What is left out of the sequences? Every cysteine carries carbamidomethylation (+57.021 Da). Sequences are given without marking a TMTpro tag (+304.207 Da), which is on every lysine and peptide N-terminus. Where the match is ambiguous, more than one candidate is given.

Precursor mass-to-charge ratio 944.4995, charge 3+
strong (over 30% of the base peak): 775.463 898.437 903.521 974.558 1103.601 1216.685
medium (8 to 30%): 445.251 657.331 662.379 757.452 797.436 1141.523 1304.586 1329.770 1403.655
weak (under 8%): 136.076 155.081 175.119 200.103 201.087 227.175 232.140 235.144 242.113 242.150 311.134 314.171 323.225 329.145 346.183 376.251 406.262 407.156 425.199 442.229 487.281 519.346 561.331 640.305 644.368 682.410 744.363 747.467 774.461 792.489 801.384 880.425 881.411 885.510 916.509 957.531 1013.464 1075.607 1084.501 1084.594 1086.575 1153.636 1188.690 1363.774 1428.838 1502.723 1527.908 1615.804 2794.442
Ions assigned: 898.437 [y9], 1103.601 [b8], 974.558 [b7], 775.463 [b5], 903.521 [b6], 1216.685 [b9], 1141.523 [y12], 662.379 [b4], 1304.586 [y13], 1329.770 [b10], 757.452 [b5-H2O], 657.331 [y6], 445.251 [y4], 1403.655 [y14], 329.145 [int(QAE)], 1013.464 [y10], 201.087 [int(AE)], 561.331 [b3], 644.368 [b4-H2O], 1084.501 [y11], 1428.838 [b11], 881.411 [y9-NH3], 1502.723 [y15], 885.510 [b6-H2O], 744.363 [y7], 801.384 [y8], 346.183 [y3], 136.076 [imm(Y)], 314.171 [int(AEL)], 1075.607 [a8], 407.156 [int(YGAD)], 880.425 [y9-H2O], 200.103 [int(QA)], 242.150 [int(LQ)], 1086.575 [b8-NH3], 442.229 [int(LQAE)], 232.140 [y2], 175.119 [y1], 376.251 [b1], 747.467 [a5], 957.531 [b7-NH3], 1527.908 [b12], 640.305 [y6-NH3], 311.134 [int(QAE-H2O)], 155.081 [int(PG)], 1188.690 [a9], 242.113 [int(PGS)], 227.175 [int(LL)], 1615.804 [y16]
What it could be: {"AGQTLQAELLVVYGADPGSPDVNGR": 0.99}
Modified residues: only the fixed ones; Formula: C117[13C]7H200N32[15N]2O41; Calculated monoisotopic mass: 2830.4786 Da; Error: -0.7 ppm; Backbone bonds with an ion: 22 of 24; Protein's organism: Rattus norvegicus; Observed mass: 2830.477 Da

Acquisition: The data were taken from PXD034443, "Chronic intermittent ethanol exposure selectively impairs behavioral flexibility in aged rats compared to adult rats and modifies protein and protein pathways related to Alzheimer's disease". The sample analysed here came from Rattus norvegicus. The sample: material: hippocampus; time: aged (70 weeks old at start); tmt mix: ethanol gavage and water gavage rats; fraction: 23. Enzymatic digestion was performed using trypsin. The instrument used was Q Exactive HF.